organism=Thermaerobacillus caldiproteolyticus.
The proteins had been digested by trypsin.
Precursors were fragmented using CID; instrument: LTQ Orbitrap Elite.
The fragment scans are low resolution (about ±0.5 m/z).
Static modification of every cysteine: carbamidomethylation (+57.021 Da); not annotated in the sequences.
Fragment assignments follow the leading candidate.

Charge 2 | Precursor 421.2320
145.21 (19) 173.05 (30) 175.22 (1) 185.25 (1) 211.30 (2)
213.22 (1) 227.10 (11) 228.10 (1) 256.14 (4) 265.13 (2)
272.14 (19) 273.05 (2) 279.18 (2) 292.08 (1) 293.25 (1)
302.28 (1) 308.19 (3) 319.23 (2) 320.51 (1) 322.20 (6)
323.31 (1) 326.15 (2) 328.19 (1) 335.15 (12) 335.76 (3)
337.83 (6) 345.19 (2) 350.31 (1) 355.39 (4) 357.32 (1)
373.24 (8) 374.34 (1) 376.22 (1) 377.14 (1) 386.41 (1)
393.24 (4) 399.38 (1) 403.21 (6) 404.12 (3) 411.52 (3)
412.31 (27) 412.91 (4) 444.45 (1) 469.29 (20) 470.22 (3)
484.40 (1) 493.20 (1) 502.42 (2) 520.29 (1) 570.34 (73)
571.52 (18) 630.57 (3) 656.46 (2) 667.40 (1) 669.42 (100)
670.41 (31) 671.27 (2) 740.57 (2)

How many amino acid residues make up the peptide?
It has 7 residues.

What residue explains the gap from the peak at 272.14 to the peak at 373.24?
Spacing 101.10 -> threonine (T), residue mass 101.05.

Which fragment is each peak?
322.20 -> y2 +FR; 469.29 -> y3 +F; 570.34 -> y4 +T; 669.42 -> y5 +V; 335.15 -> y5^2+; 173.05 -> b2 +TA; 272.14 -> b3 +V; 373.24 -> b4 +T; 502.42 -> b5-H2O; 145.21 -> a2; 345.19 -> a4; 412.31 -> p-H2O^2+; 374.34 -> b4 13C; 470.22 -> y3 13C; 571.52 -> y4 13C; 670.41 -> y5 13C

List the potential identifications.
TAVTFFR
Assignment confidence: 99%
Close rivals: none

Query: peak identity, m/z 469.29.
m/z 469.29, ion y3, the last 3 residues (FFR), charge 1+.

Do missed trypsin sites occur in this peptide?
Missed cleavages: none.